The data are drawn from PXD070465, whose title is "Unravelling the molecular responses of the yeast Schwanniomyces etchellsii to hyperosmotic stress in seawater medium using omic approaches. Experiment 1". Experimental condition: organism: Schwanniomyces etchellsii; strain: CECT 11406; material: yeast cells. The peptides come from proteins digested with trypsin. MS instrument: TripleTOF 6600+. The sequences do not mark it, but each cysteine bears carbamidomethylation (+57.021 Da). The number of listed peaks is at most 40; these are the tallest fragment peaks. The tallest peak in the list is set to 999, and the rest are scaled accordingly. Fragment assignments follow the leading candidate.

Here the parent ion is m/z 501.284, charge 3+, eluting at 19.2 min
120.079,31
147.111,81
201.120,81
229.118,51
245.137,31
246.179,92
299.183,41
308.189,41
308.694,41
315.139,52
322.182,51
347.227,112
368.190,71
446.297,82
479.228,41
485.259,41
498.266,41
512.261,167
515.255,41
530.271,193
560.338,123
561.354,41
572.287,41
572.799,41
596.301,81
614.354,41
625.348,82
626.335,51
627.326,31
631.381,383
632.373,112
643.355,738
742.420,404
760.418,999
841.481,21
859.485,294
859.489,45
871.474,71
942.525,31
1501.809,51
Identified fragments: 147.111 [y1] | 246.179 [y2] | 347.227 [y3] | 446.297 [y4] | 560.338 [y5] | 631.381 [y6] | 760.418 [y7] | 859.489 [y8] | 530.271 [b4] | 643.355 [b5] | 322.182 [b5²⁺] | 742.420 [b6] | 871.474 [b7] | 614.354 [y6-NH3] | 841.481 [y8-H2O] | 512.261 [b4-H2O] | 625.348 [b5-H2O] | 626.335 [b5-NH3] | 229.118 [internal VE]
Leading candidate: KWQSLVEANVTVK
Probability correct: 99%
PTMs: none | Molecular formula: C68H112N18O20 | Calculated monoisotopic mass: 1500.8300 Da | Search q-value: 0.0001 | Observed mass: 1500.830 Da | Stretches of unproven order: K1-S4